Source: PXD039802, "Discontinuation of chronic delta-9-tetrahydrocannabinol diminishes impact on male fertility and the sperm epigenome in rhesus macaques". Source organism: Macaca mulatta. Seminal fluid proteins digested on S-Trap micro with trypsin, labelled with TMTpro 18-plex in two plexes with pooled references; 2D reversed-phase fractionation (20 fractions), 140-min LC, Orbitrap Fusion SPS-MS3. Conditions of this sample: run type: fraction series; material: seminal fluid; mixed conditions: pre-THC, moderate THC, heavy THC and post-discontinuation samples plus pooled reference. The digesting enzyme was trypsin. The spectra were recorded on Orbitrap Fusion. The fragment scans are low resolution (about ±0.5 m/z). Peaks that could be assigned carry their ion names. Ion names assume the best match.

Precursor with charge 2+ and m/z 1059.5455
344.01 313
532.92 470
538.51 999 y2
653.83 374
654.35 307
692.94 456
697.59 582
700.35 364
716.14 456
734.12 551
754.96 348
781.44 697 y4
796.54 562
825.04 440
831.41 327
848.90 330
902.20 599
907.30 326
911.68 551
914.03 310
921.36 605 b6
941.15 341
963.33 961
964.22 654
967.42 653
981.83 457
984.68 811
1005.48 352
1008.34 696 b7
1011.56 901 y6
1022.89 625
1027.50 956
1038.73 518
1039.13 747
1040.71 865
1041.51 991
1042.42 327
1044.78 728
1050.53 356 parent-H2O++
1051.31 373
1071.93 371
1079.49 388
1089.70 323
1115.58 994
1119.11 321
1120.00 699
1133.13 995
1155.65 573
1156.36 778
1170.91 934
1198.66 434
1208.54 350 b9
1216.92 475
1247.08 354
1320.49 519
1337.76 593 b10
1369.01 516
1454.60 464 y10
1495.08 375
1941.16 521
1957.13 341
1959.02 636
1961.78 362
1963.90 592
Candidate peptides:
1. [TMTpro]-TGNSQESVTEQDSK[TMTpro] | 99%
Theoretical neutral mass: 2117.0734 Da
Intensity explained: 16%
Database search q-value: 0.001
Neutral mass: 2117.076 Da